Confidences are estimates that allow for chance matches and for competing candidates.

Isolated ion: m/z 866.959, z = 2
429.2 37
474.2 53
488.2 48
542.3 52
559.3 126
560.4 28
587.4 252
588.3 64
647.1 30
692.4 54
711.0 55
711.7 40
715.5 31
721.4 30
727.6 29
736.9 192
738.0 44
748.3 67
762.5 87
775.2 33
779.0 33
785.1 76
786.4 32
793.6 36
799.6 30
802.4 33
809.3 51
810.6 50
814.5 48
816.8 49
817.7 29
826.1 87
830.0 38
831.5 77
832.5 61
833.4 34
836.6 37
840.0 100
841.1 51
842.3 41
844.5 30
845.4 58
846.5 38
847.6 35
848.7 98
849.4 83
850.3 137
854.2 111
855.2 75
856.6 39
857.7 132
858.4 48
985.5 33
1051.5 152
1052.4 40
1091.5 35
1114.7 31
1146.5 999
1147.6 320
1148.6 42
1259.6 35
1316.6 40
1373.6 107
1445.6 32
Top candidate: IFVGGLPSTLTEDDLR
Match confidence: 0.99
Modified residues: none
Chemical formula: C77H125N19O26
Calculated monoisotopic mass: 1731.9043 Da
Share of listed intensity explained: 49%
Cleavages seen: 8 of 15
Order not shown by the fragments: I1-F2, P7-L10, E12-D14, L15-R16
Ions assigned: y5 647.1, y6 +T 748.3, y10 1146.5, y11 +L 1259.6, y12 +G 1316.6, y13 +G 1373.6, y14(2+) +V 736.9, b5 474.2, b6 +L 587.4, b10 985.5, b14 1445.6, a6 559.3, precursor-H2O(2+) 857.7, b6 iso1 588.3, y10 iso1 1147.6

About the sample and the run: The protease here was trypsin. Fragmentation = CID. Fragment m/z values are accurate only to about 0.5.